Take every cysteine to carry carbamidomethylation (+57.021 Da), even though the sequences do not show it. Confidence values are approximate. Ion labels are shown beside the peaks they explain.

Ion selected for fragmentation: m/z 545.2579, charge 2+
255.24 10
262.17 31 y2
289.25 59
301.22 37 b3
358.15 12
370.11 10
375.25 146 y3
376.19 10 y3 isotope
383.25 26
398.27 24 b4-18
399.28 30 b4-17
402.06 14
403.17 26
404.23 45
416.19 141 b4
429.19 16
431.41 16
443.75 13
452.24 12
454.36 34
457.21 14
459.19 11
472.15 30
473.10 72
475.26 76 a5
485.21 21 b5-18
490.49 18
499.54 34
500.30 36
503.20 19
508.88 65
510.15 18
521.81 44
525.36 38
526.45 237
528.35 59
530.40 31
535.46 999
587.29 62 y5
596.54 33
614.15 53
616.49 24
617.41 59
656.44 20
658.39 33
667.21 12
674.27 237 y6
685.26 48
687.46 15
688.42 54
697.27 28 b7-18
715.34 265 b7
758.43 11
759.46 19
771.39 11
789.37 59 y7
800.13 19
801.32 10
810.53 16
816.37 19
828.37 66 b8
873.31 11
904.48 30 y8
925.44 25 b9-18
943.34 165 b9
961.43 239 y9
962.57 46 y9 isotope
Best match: KGDDSPDLDK
Confidence: confident, 99%
PTMs: none | Matched intensity: 41% | Bond coverage: 8 of 9 | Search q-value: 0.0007 | Protein's organism: Trichonephila clavipes | Precursor neutral mass: 1088.501 Da | Stretches of unproven order: P6-D7

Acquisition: Sample organism: Trichonephila clavipes. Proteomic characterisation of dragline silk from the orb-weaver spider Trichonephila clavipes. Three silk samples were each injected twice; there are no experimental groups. Conditions of this sample: material: dragline silk. For digestion, trypsin was used. MS instrument: LTQ Orbitrap. Low-resolution MS/MS; allow 0.5 m/z on fragment masses.